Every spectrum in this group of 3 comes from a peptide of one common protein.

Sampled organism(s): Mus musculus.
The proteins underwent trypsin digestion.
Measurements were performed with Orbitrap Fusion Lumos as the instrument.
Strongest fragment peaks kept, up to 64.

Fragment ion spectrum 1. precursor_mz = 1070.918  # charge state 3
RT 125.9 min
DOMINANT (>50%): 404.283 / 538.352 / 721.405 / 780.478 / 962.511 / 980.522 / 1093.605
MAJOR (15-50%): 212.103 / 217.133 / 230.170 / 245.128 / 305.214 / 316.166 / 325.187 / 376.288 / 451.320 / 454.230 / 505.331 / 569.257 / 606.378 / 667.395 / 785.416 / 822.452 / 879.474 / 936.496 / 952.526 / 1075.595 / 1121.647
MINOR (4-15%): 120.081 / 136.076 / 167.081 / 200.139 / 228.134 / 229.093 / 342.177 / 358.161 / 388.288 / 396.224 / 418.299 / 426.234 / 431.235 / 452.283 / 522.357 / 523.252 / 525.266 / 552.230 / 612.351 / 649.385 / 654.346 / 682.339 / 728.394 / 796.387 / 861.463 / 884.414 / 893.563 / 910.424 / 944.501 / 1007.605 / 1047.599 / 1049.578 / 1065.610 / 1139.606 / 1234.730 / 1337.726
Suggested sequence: (+304.21)-VTTDTGTIPFAPNLEDINNILESK(+304.21) - very strong, 99%
Labelled peaks: y(1) (451.320), y(2) (538.352), y(3) (667.395), y(4) (780.478), y(5) (893.563), y(6) (1007.605), y(7) (1121.647), y(8) (1234.730), y(23) 3+ (936.496), b(1) (404.283), b(2) (505.331), b(3) (606.378), b(4) (721.405), b(5) (822.452), b(6) (879.474), b(7) (980.522), b(8) (1093.605), b(10) (1337.726), y(3)-H2O (649.385), b(6)-H2O (861.463), b(7)-H2O (962.511), b(8)-H2O (1075.595), a(1) (376.288), a(7) (952.526), a(8) (1065.610), internal-NL-CO (200.139), internal-PN (212.103), internal-PF-CO (217.133), internal-NL (228.134), internal-NN (229.093), internal-PF (245.128), internal-PFA (316.166), internal-PNL (325.187), internal-INN (342.177), internal-LED (358.161), internal-APNL (396.224), internal-PNLE (454.230), internal-PNLED (569.257), internal-PNLEDI (682.339), imm F (120.081), cleaved tag (305.214)

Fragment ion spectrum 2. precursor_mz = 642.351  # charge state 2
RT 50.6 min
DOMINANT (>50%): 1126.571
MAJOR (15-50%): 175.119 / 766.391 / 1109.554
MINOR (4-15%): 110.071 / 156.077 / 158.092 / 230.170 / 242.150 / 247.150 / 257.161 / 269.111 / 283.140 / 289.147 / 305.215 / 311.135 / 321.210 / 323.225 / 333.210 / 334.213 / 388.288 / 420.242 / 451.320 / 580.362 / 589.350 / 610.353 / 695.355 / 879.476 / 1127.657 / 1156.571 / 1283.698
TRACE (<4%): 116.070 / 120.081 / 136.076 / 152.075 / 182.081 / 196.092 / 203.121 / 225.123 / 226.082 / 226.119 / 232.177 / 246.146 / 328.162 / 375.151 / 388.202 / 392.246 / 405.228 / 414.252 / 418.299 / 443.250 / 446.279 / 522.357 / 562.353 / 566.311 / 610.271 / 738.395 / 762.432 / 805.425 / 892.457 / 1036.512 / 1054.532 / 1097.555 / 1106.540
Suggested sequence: (+304.21)-SSSEAIMVR - very strong, 99%
Labelled peaks: y(1) (175.119), y(3) (405.228), y(5) (589.350), y(7) (805.425), y(8) (892.457), b(1) (392.246), b(3) (566.311), b(4) (695.355), b(5) (766.391), b(6) (879.476), y(1)-NH3 (158.092), y(2)-NH3 (257.161), y(3)-NH3 (388.202), a(5) (738.395), parent (1283.698), internal-SSEA (375.151), cleaved tag (305.215)

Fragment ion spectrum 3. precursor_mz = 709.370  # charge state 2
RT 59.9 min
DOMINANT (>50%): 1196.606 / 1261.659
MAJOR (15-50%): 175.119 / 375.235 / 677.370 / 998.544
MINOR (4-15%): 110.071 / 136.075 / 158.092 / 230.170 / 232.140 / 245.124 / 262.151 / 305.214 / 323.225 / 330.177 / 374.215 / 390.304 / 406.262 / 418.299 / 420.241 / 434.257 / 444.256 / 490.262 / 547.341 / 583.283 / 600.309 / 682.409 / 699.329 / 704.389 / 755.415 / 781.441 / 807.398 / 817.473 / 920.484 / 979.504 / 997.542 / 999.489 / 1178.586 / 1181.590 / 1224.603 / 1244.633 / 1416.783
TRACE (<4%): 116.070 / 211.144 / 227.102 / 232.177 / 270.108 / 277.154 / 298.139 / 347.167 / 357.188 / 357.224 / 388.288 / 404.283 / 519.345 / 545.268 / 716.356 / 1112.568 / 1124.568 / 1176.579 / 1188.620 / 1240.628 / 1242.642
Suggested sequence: (+304.21)-ELYAM(+15.99)DISR - very strong, 99%
Labelled peaks: y(1) (175.119), y(2) (262.151), y(3) (375.235), y(4) (490.262), b(1) (434.257), b(2) (547.341), b(4) (781.441), y(1)-NH3 (158.092), y(2)-NH3 (245.124), y(3)-H2O (357.224), y(7)-CH4SO (807.398), y(8)-CH4SO (920.484), b(6)-CH4SO (979.504), a(1) (406.262), a(2) (519.345), a(3) (682.409), parent-CH4SO 2+ (677.370), imm Y (136.075), cleaved tag (305.214)

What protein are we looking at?
Cordon-bleu protein-like 1 (Cobll1, Q3UMF0).

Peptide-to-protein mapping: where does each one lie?
ELYAMDISR (256-264), SSSEAIMVR (373-381), VTTDTGTIPFAPNLEDINNILESK (911-934).

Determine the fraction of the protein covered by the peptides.
Coverage 3% (42/1273 residues).